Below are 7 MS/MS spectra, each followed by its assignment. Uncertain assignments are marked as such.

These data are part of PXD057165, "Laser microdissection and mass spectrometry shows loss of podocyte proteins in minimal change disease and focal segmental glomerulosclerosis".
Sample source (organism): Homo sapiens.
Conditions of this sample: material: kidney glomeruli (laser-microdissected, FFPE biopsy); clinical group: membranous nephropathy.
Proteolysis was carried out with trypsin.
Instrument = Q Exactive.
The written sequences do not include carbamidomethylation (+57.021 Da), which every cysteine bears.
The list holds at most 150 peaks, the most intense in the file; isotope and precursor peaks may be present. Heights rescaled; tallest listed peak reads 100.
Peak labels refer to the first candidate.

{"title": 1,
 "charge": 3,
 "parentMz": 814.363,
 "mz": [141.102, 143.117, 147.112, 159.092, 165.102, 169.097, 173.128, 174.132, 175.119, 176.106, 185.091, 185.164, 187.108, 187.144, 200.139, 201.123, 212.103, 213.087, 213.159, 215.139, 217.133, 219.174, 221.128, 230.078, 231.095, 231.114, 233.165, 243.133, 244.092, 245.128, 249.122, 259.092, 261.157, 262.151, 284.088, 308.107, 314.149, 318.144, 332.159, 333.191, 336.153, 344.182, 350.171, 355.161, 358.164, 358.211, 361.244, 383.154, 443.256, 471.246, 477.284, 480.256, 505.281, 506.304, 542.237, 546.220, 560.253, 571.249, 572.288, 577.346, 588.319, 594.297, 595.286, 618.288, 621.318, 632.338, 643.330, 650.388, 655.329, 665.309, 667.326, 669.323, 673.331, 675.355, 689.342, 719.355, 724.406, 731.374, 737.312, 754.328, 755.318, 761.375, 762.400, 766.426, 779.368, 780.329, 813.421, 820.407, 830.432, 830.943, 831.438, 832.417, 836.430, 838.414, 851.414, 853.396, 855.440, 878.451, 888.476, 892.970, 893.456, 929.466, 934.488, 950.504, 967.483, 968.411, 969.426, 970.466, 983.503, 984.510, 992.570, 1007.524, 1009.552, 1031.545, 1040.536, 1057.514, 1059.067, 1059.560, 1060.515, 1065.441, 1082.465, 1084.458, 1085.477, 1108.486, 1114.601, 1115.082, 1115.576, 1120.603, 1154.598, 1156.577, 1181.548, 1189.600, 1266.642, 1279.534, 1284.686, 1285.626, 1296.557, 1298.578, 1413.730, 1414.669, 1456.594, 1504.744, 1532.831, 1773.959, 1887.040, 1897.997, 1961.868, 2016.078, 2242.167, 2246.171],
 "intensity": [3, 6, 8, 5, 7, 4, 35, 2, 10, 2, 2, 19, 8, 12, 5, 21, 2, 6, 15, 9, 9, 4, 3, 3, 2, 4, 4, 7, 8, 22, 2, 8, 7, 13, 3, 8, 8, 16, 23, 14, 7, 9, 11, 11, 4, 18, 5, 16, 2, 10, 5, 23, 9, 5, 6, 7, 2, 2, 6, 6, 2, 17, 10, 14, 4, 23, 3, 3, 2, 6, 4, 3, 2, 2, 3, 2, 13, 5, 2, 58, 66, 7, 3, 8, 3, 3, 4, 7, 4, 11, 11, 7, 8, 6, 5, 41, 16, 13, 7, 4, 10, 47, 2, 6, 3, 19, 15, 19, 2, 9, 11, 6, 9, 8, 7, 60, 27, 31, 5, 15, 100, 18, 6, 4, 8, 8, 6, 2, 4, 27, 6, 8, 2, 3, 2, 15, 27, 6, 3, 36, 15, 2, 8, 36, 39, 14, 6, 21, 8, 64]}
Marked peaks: 175.119 y1+, 262.151 y2+, 333.191 y3+, 480.256 y4+, 594.297 y5+, 754.328 y6+, 853.396 y7+, 1082.465 y9+, 1296.557 y11+, 1456.594 y12+, 249.122 b2+, 350.171 b3+, 838.414 b7+, 1065.441 y9-NH3+, 1279.534 y11-NH3+, 231.114 b2-H2O+, 332.159 b3-H2O+, 560.253 b5-H2O+, 820.407 b7-H2O+, 221.128 a2+, 358.211 int PFL, 505.281 int PFLF, 665.309 int PFLFC
Proposed peptide: FTTMPFLFCN[+0.9840]VNDVCNFASR
Probability correct: 40%
Could also be: something else (60%)
Neutral mass: 2440.067 Da

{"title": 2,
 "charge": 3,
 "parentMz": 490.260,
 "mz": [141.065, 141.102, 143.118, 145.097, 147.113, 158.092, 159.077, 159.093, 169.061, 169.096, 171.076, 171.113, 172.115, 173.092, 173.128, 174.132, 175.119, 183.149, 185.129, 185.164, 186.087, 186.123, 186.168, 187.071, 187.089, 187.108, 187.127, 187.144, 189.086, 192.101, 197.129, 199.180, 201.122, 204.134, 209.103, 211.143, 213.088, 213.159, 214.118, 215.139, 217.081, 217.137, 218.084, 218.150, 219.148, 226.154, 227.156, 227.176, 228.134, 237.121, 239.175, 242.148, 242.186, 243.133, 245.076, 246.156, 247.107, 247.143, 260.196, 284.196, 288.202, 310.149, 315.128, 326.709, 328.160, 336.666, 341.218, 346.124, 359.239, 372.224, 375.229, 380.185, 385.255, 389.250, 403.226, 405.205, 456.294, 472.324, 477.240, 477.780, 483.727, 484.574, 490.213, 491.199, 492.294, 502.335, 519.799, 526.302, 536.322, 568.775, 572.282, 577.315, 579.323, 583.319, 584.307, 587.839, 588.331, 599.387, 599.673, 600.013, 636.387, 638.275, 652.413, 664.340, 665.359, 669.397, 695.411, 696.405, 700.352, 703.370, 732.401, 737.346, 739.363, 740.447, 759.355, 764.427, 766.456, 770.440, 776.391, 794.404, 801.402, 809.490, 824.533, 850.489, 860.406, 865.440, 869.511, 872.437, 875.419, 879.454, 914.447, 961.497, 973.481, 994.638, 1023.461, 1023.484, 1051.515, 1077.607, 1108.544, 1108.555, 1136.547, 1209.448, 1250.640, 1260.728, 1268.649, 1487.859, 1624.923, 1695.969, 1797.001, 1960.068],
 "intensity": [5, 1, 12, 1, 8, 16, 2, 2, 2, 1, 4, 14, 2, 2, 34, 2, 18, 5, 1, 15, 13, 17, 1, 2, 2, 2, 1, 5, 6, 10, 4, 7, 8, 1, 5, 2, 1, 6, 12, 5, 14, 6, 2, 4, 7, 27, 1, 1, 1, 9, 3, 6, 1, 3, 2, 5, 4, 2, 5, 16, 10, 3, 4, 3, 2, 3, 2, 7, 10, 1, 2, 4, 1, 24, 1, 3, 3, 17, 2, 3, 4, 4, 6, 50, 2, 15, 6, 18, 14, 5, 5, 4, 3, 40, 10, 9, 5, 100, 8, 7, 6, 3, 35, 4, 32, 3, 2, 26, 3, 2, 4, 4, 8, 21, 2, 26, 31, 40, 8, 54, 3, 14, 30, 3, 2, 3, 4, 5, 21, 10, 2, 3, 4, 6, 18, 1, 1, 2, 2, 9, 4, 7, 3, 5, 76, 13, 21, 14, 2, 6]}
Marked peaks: no ion series assigned
Proposed peptide: no reliable match
Neutral mass: 1467.758 Da

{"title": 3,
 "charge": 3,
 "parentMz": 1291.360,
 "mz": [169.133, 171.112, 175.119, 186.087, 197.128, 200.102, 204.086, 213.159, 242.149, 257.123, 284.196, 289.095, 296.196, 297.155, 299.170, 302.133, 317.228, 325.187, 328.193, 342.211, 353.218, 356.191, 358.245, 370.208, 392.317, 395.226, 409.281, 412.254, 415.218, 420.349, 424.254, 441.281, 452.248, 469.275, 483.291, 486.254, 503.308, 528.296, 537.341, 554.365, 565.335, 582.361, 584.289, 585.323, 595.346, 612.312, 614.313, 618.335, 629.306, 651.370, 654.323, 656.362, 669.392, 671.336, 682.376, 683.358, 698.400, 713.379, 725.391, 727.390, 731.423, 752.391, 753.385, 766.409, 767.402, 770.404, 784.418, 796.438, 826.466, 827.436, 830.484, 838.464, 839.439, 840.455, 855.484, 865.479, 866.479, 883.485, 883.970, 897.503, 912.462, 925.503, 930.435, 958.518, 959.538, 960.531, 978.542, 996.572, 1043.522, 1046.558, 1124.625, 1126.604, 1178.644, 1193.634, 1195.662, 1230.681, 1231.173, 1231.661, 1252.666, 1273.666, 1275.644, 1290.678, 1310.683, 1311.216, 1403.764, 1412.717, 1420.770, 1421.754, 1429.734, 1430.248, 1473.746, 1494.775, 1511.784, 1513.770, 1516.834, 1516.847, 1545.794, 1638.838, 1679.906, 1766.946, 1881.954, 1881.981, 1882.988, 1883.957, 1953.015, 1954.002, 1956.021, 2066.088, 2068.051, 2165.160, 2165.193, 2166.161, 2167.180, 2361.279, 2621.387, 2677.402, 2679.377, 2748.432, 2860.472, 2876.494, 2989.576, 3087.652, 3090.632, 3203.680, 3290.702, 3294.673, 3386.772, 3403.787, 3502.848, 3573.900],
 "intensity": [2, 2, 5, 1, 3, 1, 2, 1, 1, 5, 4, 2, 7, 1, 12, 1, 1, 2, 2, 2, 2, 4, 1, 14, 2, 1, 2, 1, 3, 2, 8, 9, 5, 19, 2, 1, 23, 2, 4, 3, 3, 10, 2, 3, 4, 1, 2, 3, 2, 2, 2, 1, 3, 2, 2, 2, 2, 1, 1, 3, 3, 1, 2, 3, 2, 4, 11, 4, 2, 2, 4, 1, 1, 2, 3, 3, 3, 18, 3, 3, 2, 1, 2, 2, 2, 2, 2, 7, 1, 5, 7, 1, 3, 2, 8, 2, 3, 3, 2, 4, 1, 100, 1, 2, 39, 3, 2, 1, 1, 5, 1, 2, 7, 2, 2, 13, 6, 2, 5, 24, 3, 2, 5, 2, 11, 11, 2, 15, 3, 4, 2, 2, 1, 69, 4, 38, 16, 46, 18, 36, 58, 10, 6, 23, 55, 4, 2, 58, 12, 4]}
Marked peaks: 175.119 y1+, 317.228 y2+, 503.308 y3+, 618.335 y4+, 731.423 y5+, 830.484 y6+, 1046.558 y8+, 1193.634 y9+, 1403.764 y11+, 1516.847 y12+, 1679.906 y13+, 840.455 y13++, 1766.946 y14+, 883.970 y14++, 1881.954 y15+, 1953.015 y16+, 2066.088 y17+, 2165.160 y18+, 2361.279 y20+, 1230.681 y21++, 1310.683 y22++, 2677.402 y23+, 2748.432 y24+, 2876.494 y25+, 2989.576 y26+, 3203.680 y28+, 3290.702 y29+, 3403.787 y30+, 3502.848 y31+, 3573.900 y32+, 171.112 b2+, 299.170 b3+, 370.208 b4+, 469.275 b5+, 582.361 b6+, 669.392 b7+, 784.418 b8+, 883.485 b9+, 996.572 b10+, 1124.625 b11+, 1195.662 b12+, 1412.717 b14+, 1511.784 b15+, 1429.734 y25-H2O++, 1430.248 y25-NH3++, 3386.772 y30-NH3+, 452.248 b5-NH3+, 565.335 b6-NH3+, 766.409 b8-H2O+, 865.479 b9-H2O+, 1178.644 b12-NH3+, 342.211 a4+, 441.281 a5+, 554.365 a6+, 169.133 int VP-CO, 186.087 int GQ, 197.128 int VP, 200.102 int QA, 213.159 int VL, 242.149 int LQ, 257.123 int GQA, 284.196 int AVL, 289.095 int AGC, 296.196 int VPV, 302.133 int SDV, 356.191 int GQAV, 409.281 int PVVI, 412.254 int QAVL, 415.218 int VLSD, 595.346 int PVVIAD, 866.479 b9-H2O+ 13C, 1231.173 y21++ 13C, 1954.002 y16+ 13C, 2166.161 y18+ 13C, 2167.180 y18+ 13C2
Proposed peptide: LGQAVLSDVLQAGCVPVVIADSYILPFSEVLDWK[+14.0157]R
Probability correct: 90%
Formula: C178H283N43O51S
Protein match: Exostosin-2 (EXT2, Q93063)
Neutral mass: 3871.058 Da

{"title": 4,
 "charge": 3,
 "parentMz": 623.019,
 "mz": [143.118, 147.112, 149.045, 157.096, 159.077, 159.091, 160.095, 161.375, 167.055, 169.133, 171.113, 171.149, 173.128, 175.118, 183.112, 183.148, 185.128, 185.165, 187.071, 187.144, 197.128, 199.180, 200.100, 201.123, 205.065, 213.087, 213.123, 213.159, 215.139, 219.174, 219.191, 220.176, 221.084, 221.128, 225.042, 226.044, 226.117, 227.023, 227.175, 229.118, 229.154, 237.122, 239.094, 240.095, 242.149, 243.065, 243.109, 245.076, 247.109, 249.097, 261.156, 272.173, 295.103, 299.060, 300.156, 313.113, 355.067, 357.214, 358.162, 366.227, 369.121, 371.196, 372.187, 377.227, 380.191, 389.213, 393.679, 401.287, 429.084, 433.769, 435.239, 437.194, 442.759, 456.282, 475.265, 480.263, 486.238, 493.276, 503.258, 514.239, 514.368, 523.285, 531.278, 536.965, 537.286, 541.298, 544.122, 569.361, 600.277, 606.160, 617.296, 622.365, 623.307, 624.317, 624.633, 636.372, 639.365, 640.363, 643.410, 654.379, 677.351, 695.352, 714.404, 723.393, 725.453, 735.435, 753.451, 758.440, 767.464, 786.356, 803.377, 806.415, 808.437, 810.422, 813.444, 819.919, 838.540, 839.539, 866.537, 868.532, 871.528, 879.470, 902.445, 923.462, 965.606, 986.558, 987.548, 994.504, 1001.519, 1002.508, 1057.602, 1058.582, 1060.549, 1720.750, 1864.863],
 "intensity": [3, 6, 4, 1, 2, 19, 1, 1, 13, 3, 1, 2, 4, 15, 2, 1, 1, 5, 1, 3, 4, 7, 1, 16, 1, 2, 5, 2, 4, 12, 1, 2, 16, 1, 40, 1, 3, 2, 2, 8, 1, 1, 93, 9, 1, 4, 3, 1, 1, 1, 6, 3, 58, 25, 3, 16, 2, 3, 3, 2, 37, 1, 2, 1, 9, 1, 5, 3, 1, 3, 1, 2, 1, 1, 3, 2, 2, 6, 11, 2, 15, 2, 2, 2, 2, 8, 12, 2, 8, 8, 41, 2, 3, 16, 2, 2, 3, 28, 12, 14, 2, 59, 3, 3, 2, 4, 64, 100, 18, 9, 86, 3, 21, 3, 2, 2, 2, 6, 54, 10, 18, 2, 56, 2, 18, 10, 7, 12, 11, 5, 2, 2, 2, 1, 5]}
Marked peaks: 147.112 y1+, 261.156 y2+, 389.213 y3+, 503.258 y4+, 617.296 y5+, 803.377 y6+, 902.445 y7+, 1001.519 y8+, 197.128 b2+, 640.363 b6+, 753.451 b7+, 377.227 b7++, 866.537 b8+, 433.769 b8++, 965.606 b9+, 372.187 y3-NH3+, 486.238 y4-NH3+, 600.277 y5-NH3+, 786.356 y6-NH3+, 393.679 y6-NH3++, 735.435 b7-H2O+, 169.133 a2+, 725.453 a7+, 838.540 a8+, 357.214 int LSK[+27.9949], 514.239 int VWNN, 541.298 int PSLSK[+27.9949], 654.379 int PSLSK[+27.9949]L, 159.091 immonium W, 160.095 immonium W 13C
Proposed peptide: VPSLSK[+27.9949]LLVVWNNQNK
Probability correct: 55%
Could also be: [+27.9949]-VPSLSKLLVVWNNQNK (20%); VPS[+27.9949]LSKLLVVWNNQNK (10%); VPSLS[+27.9949]KLLVVWNNQNK (5%)
The fragments leave the site open.
Protein match: Exostosin-2 (EXT2, Q93063)
Neutral mass: 1866.035 Da

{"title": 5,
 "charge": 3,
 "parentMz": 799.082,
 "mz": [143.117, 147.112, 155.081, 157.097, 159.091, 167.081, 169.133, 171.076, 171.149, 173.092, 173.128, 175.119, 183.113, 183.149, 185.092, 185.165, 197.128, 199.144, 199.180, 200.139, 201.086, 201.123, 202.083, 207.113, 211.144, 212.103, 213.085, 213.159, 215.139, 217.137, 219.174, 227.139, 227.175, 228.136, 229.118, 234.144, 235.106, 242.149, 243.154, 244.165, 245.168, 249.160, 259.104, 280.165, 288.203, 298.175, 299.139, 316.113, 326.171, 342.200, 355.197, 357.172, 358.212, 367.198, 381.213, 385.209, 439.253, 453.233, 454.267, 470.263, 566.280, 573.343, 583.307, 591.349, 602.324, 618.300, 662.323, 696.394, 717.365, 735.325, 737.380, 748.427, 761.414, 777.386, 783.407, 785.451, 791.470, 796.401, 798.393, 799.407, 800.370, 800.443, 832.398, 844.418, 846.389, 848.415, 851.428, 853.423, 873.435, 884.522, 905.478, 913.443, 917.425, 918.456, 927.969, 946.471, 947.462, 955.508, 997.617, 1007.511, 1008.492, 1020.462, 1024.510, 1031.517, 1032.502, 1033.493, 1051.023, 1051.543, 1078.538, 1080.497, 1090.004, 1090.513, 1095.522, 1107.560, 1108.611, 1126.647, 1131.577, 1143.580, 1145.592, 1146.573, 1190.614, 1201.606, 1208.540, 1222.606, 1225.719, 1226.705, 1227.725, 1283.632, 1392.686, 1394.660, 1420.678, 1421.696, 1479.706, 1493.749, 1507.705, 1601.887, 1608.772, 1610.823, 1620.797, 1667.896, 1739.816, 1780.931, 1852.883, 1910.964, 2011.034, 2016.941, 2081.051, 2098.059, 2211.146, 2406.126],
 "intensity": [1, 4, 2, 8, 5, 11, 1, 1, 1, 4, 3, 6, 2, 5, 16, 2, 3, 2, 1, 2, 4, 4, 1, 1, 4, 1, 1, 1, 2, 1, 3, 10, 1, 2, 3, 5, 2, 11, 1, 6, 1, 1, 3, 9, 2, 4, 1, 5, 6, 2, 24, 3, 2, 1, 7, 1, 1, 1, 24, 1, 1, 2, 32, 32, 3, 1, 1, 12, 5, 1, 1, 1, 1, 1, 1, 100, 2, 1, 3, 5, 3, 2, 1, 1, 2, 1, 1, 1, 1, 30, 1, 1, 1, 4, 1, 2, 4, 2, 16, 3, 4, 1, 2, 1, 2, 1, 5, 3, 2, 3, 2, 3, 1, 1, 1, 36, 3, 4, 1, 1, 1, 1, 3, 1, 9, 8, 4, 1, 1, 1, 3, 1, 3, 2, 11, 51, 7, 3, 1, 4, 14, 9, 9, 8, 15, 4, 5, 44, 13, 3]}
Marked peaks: 147.112 y1+, 234.144 y2+, 381.213 y3+, 591.349 y5+, 791.470 y7+, 1780.931 y15+, 955.508 y16++, 2011.034 y17+, 2098.059 y18+, 2211.146 y19+, 185.092 b2+, 298.175 b3+, 385.209 b4+, 1032.502 b9+, 573.343 y5-H2O+, 2081.051 y18-NH3+, 167.081 b2-H2O+, 280.165 b3-H2O+, 367.198 b4-H2O+, 157.097 a2+, 358.212 int PLF
Proposed peptide: [+26.0157]-ASISTENFRPNFDVSIPLFSK
Probability correct: 85%
Could also be: something else (15%)
Protein match: Exostosin-1 (EXT1, Q16394)
Neutral mass: 2394.224 Da

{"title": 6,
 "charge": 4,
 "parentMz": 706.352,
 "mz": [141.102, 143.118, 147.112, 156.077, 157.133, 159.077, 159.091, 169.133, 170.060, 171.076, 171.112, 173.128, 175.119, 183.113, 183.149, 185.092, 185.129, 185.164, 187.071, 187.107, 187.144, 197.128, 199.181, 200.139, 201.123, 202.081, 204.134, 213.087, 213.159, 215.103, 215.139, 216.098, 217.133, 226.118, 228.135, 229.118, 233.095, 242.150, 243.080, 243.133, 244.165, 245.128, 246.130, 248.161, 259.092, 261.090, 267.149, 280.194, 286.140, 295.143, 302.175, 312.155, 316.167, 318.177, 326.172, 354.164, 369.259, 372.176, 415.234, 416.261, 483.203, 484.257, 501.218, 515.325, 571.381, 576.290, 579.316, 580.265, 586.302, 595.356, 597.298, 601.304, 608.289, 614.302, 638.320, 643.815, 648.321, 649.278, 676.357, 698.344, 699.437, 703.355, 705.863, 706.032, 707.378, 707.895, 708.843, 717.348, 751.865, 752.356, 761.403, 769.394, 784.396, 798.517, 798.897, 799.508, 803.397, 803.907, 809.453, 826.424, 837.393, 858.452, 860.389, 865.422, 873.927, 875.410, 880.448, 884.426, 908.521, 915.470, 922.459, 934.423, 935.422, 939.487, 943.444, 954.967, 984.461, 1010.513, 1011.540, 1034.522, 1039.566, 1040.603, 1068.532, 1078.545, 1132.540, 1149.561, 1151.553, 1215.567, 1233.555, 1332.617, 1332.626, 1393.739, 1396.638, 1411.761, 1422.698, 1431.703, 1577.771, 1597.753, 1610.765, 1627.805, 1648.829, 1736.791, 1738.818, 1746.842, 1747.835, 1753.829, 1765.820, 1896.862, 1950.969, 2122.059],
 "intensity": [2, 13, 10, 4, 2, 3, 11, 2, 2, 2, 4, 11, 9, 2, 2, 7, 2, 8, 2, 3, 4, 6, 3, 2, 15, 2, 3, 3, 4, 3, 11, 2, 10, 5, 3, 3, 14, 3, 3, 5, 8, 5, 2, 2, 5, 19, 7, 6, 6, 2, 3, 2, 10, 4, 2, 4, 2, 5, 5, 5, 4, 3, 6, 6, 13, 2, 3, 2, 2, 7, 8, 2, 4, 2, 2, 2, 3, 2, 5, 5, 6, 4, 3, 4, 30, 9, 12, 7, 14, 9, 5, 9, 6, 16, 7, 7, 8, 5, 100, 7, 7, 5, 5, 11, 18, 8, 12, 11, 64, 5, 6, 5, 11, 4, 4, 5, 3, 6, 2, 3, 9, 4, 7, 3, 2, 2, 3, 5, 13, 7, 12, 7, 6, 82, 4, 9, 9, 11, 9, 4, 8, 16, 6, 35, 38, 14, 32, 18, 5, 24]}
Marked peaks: no ion series assigned
Proposed peptide: none found
Neutral mass: 2821.379 Da

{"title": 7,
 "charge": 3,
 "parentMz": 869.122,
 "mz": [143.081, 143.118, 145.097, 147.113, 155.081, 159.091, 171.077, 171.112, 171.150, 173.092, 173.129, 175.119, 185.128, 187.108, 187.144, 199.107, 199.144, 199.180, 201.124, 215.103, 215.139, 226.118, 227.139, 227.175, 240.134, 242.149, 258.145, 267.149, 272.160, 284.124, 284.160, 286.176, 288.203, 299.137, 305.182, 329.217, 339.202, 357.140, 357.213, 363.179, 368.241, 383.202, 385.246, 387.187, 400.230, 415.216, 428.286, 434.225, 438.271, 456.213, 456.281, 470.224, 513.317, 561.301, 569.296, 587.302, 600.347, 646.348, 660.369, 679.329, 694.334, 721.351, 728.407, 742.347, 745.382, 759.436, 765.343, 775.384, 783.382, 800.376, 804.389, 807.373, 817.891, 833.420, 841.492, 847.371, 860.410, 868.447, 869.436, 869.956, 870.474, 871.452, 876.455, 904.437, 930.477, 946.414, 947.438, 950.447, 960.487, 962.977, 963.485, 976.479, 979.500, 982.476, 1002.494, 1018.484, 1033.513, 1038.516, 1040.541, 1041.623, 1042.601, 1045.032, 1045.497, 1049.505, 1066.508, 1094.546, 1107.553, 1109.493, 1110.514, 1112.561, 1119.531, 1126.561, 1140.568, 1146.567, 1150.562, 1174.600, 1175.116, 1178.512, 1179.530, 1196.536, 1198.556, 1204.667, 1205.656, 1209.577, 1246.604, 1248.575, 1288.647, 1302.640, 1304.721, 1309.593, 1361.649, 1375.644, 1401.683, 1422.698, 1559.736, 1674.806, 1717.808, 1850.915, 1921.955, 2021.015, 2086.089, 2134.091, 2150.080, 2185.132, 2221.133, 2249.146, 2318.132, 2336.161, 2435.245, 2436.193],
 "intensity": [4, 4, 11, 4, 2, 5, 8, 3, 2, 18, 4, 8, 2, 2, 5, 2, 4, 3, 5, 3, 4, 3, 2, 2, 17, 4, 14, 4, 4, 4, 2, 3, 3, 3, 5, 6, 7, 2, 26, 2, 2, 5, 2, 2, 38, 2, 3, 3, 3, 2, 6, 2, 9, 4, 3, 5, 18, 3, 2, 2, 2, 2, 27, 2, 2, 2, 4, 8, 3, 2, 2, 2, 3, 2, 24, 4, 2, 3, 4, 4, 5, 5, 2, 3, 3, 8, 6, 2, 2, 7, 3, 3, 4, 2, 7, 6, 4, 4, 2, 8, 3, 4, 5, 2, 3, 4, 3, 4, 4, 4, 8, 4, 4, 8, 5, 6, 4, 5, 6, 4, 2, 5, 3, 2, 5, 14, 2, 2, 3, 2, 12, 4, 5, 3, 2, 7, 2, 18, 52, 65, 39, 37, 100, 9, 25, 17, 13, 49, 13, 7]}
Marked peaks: no ion series assigned
Proposed peptide: unassigned
Neutral mass: 2604.344 Da